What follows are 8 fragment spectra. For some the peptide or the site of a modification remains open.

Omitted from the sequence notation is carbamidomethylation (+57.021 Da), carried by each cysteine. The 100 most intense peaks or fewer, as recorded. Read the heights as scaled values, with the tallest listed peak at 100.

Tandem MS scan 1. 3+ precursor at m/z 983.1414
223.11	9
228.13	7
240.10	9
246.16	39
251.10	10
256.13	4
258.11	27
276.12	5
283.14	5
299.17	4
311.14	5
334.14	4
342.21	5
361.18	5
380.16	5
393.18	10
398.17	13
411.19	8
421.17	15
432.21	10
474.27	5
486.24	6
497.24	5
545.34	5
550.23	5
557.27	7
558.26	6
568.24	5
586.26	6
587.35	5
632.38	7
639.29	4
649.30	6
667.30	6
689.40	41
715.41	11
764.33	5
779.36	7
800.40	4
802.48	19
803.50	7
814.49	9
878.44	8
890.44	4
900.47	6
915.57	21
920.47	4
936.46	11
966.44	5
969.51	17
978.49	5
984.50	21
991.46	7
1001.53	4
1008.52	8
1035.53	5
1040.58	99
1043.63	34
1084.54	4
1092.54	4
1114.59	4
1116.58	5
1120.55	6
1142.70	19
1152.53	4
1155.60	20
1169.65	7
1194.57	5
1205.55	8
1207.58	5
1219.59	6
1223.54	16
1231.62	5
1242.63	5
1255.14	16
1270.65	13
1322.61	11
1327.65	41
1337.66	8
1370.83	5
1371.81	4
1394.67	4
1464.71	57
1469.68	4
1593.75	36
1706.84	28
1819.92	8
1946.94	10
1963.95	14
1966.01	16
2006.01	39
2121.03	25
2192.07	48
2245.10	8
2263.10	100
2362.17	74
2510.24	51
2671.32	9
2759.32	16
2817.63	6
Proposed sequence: STSYFVAADWLIEHGDDPEVQIIDAR (99%)
Ion assignments: y2 = 246.16 | y3 = 361.18 | y4 = 474.27 | y5 = 587.35 | y6 = 715.41 | y7 = 814.49 | y9 = 1040.58 | y10 = 1155.60 | y12 = 1327.65 | y13 = 1464.71 | y14 = 1593.75 | y15 = 1706.84 | y16 = 1819.92 | y17 = 2006.01 | y18 = 2121.03 | y19 = 2192.07 | y20 = 2263.10 | y21 = 2362.17 | y22^2 = 1255.14 | y24 = 2759.32 | b3 = 276.12 | y20-H2O = 2245.10 | b3-H2O = 258.11 | b4-H2O = 421.17 | b5-H2O = 568.24 | b6-H2O = 667.30 | internal-SY-CO = 223.11 | internal-VQ = 228.13 | internal-SY = 251.10 | internal-YF-CO = 283.14 | internal-YF = 311.14 | internal-SYF-H2O = 380.16 | internal-SYF = 398.17 | internal-ADWL = 486.24 | internal-SYFV = 497.24

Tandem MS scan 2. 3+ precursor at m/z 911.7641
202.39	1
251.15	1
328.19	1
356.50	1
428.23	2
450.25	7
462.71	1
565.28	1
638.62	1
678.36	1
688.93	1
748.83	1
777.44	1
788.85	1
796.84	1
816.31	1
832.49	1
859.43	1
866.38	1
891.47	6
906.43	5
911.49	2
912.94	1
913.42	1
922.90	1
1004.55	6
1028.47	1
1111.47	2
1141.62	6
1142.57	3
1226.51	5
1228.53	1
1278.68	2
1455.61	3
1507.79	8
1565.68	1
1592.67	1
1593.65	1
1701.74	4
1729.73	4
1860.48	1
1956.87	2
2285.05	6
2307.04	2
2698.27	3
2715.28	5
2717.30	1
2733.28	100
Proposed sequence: VRGDYGGYQDDAGTHHLNVLDFQR (90%)
Ion assignments: y3 = 450.25 | y4 = 565.28 | y5 = 678.36 | y6 = 777.44 | y7 = 891.47 | y8 = 1004.55 | y9 = 1141.62 | y10 = 1278.68 | y13 = 1507.79 | b4 = 428.23 | b10 = 1111.47 | b11 = 1226.51 | b14 = 1455.61 | b15 = 1592.67 | b15^2 = 796.84 | b16 = 1729.73 | b18 = 1956.87 | b19^2 = 1028.47 | a16 = 1701.74 | precursor = 2733.28 | internal-VLD = 328.19

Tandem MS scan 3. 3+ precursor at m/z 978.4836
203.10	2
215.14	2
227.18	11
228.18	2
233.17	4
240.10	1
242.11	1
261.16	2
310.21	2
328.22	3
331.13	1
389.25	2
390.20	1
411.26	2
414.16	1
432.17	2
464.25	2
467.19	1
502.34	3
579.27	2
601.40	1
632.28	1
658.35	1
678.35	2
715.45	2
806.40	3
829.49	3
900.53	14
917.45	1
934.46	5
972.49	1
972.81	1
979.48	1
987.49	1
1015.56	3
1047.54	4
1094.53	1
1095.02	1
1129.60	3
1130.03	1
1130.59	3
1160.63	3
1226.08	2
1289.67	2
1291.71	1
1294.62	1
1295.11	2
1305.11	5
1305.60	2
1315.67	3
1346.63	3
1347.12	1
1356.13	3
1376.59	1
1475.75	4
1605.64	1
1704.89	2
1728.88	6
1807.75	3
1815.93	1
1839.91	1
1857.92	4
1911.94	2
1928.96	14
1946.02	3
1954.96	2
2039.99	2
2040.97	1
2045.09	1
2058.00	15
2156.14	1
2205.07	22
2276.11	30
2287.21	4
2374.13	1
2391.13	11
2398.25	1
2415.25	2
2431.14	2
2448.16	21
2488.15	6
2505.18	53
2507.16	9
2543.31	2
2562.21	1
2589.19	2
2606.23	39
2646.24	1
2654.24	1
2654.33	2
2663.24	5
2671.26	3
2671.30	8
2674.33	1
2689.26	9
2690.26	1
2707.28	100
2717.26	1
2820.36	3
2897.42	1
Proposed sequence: LITTGGDAFEAEREQWNDANNVLTIR (50%); or LITTGGDAFEAEREQWNDANNVLTLR (50%)
Ion assignments under the best match: y3 = 389.25 | y4 = 502.34 | y5 = 601.40 | y6 = 715.45 | y7 = 829.49 | y8 = 900.53 | y9 = 1015.56 | y10 = 1129.60 | y11 = 1315.67 | y14 = 1728.88 | y15 = 1857.92 | y16 = 1928.96 | y17 = 2058.00 | y18 = 2205.07 | y19 = 2276.11 | y20 = 2391.13 | y21 = 2448.16 | y22 = 2505.18 | y23 = 2606.23 | y24 = 2707.28 | y25 = 2820.36 | b2 = 227.18 | b3 = 328.22 | b24 = 2646.24 | y15-H2O = 1839.91 | y16-NH3 = 1911.94 | y17-H2O = 2039.99 | y17-NH3 = 2040.97 | y18-NH3^2 = 1094.53 | y21-NH3 = 2431.14 | y22-NH3 = 2488.15 | y23-NH3 = 2589.19 | y23-H2O^2 = 1294.62 | y23-NH3^2 = 1295.11 | y24-H2O = 2689.26 | b3-H2O = 310.21 | b4-H2O = 411.26 | b10-H2O = 987.49 | precursor-H2O^3 = 972.49 | precursor-NH3^3 = 972.81 | internal-TT = 203.10 | internal-IT = 215.14 | internal-TGGD = 331.13 | b2 13C = 228.18 | y18-NH3^2 13C = 1095.02 | y24-H2O 13C = 2690.26

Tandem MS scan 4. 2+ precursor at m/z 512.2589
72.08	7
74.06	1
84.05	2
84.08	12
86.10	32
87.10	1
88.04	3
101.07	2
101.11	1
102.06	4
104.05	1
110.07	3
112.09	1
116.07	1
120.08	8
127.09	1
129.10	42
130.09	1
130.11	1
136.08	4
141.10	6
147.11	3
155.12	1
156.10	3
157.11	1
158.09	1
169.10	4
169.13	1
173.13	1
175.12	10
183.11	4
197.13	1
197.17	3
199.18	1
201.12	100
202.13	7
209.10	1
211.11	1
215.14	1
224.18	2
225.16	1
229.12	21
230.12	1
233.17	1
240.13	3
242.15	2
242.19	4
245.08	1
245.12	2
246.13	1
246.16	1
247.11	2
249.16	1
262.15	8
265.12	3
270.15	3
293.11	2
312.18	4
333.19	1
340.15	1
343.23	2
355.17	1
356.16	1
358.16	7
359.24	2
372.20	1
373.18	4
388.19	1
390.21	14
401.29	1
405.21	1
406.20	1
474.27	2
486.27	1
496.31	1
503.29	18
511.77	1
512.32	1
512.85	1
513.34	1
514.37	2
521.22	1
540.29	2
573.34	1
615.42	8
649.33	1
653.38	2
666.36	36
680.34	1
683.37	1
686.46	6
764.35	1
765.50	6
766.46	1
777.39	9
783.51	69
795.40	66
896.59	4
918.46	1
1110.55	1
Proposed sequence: DIEYLQSR (99%)
Ion assignments: y1 = 175.12 | y2 = 262.15 | y3 = 390.21 | y4 = 503.29 | y5 = 666.36 | y6 = 795.40 | b2 = 229.12 | b3 = 358.16 | b4 = 521.22 | y1-H2O = 157.11 | y1-NH3 = 158.09 | y2-NH3 = 245.12 | y3-H2O = 372.20 | y3-NH3 = 373.18 | y4-NH3 = 486.27 | y5-NH3 = 649.33 | y6-H2O = 777.39 | b2-H2O = 211.11 | b3-H2O = 340.15 | a1 = 88.04 | a2 = 201.12 | internal-LQ = 242.15 | internal-EY-CO = 265.12 | internal-EY = 293.11 | internal-YLQ = 405.21 | immonium E-H2O = 84.05 | immonium L/I = 86.10 | immonium Q = 101.07 | immonium E = 102.06 | immonium R-NH3 = 112.09 | immonium Y = 136.08 | immonium L/I 13C = 87.10 | a2 13C = 202.13 | b2 13C = 230.12 | y2-NH3 13C = 246.13

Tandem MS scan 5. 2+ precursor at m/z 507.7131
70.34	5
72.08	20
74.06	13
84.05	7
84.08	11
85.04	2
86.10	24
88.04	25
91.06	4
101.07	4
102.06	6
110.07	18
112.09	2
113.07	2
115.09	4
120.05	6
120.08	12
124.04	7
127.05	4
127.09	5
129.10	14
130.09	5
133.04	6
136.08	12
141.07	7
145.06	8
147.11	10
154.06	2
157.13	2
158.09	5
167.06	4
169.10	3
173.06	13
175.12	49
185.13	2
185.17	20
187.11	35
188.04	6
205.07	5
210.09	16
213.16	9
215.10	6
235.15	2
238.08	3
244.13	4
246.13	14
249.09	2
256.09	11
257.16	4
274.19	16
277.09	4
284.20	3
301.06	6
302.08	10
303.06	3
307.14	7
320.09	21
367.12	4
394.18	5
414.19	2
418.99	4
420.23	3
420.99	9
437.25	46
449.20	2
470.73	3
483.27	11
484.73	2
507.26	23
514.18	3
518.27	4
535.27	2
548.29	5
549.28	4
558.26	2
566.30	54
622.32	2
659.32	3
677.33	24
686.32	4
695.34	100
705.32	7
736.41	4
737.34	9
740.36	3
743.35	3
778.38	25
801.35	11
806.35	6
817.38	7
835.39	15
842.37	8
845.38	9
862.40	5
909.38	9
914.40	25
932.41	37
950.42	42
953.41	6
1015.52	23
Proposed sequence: DGM(+15.99)EEYVR (99%)
Ion assignments: y1 = 175.12 | y2 = 274.19 | y3 = 437.25 | y4 = 566.30 | y5 = 695.34 | y6 = 842.37 | b2 = 173.06 | b3 = 320.09 | y1-NH3 = 158.09 | y2-NH3 = 257.16 | y3-NH3 = 420.23 | y4-H2O = 548.29 | y5-H2O = 677.33 | y6-CH4SO = 778.38 | y7-CH4SO = 835.39 | b3-CH4SO = 256.09 | b3-H2O = 302.08 | b5-CH4SO = 514.18 | a1 = 88.04 | a2 = 145.06 | immonium V = 72.08 | immonium E-H2O = 84.05 | immonium E = 102.06 | immonium R-NH3 = 112.09 | immonium Y = 136.08

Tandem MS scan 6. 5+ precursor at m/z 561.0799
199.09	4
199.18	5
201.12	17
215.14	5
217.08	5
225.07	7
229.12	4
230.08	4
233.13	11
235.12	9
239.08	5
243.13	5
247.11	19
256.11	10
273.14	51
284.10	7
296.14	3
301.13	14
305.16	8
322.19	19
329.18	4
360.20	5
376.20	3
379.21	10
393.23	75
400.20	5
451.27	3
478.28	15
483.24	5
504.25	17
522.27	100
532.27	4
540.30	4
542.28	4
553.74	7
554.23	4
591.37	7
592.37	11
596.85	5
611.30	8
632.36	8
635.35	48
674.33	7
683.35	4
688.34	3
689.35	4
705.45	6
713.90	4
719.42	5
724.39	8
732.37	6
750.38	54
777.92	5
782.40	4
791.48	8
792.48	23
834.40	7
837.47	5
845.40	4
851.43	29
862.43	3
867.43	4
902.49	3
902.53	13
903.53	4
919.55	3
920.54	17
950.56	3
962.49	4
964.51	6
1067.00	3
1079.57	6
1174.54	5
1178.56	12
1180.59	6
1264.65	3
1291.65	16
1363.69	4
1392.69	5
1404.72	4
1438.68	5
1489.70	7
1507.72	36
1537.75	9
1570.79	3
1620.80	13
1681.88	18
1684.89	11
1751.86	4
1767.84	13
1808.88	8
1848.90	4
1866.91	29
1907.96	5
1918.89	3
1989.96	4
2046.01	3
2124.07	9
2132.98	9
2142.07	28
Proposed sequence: NWVM(+15.99)IPHVTHFDKTDITDLEAFR (99%)
Ion assignments: y2 = 322.19 | y3 = 393.23 | y4 = 522.27 | y5 = 635.35 | y6 = 750.38 | y7 = 851.43 | y8 = 964.51 | y10 = 1180.59 | y13 = 1570.79 | y15 = 1808.88 | y16 = 1907.96 | y18 = 2142.07 | b2 = 301.13 | b3 = 400.20 | y2-NH3 = 305.16 | y3-NH3 = 376.20 | y4-H2O = 504.25 | y6-H2O = 732.37 | y7-NH3 = 834.40 | y11-NH3 = 1291.65 | y18-H2O = 2124.07 | b2-NH3 = 284.10 | a2 = 273.14 | internal-VT = 201.12 | internal-IT = 215.14 | internal-TD = 217.08 | internal-DI = 229.12 | internal-PH = 235.12 | internal-LE = 243.13 | internal-VM(+15.99) = 247.11 | internal-VM(+15.99)I = 360.20

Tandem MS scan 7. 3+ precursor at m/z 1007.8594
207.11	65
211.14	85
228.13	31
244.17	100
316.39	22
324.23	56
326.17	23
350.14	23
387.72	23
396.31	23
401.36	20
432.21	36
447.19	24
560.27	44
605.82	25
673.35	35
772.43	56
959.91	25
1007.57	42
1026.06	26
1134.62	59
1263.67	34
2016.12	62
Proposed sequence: SFDPLIVETLVEVMNAEGPTLHTNAVPK (90%)
Ion assignments: y2 = 244.17 | y11 = 1134.62 | y12 = 1263.67 | b3 = 350.14 | b4 = 447.19 | b5 = 560.27 | b6 = 673.35 | b7 = 772.43 | a2 = 207.11 | internal-PL = 211.14 | internal-PLI = 324.23 | internal-DPL = 326.17

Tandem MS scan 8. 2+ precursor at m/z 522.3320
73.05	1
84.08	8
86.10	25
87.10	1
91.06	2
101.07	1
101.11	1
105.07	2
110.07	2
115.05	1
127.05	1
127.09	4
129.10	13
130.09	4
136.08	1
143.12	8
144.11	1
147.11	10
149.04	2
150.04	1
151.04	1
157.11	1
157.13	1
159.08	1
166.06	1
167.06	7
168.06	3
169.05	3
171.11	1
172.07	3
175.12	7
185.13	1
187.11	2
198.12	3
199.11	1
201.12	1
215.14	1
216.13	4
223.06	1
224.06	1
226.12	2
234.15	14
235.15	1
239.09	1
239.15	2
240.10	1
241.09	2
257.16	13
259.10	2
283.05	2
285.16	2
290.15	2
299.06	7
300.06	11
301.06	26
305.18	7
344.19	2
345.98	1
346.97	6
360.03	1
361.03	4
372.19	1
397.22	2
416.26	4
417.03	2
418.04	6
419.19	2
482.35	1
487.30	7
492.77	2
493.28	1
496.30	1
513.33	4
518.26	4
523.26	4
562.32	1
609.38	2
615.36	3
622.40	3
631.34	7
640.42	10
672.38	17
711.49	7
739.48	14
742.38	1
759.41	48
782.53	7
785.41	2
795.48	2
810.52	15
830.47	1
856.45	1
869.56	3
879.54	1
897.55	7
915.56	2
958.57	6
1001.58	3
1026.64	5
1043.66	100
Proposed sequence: RILVTGVASK (99%)
Ion assignments: y1 = 147.11 | y2 = 234.15 | y3 = 305.18 | y6 = 562.32 | b4 = 482.35 | b6 = 640.42 | b7 = 739.48 | b8 = 810.52 | b9 = 897.55 | y1-H2O = 129.10 | y1-NH3 = 130.09 | y2-H2O = 216.13 | b6-H2O = 622.40 | b9-H2O = 879.54 | a7 = 711.49 | a8 = 782.53 | a9 = 869.56 | precursor-H2O^2 = 513.33 | precursor = 1043.66 | immonium K-NH3 = 84.08 | immonium L/I = 86.10 | immonium K = 101.11 | immonium L/I 13C = 87.10 | y2 13C = 235.15

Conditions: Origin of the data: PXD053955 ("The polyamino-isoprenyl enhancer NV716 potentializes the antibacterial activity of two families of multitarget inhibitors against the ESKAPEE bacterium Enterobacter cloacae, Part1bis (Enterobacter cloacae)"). Sample origin: Enterobacter cloacae. Protease for the digest: trypsin. Measured on Q Exactive Plus. Fragment peaks have been charge-reduced to 1+ wherever their charge could be determined.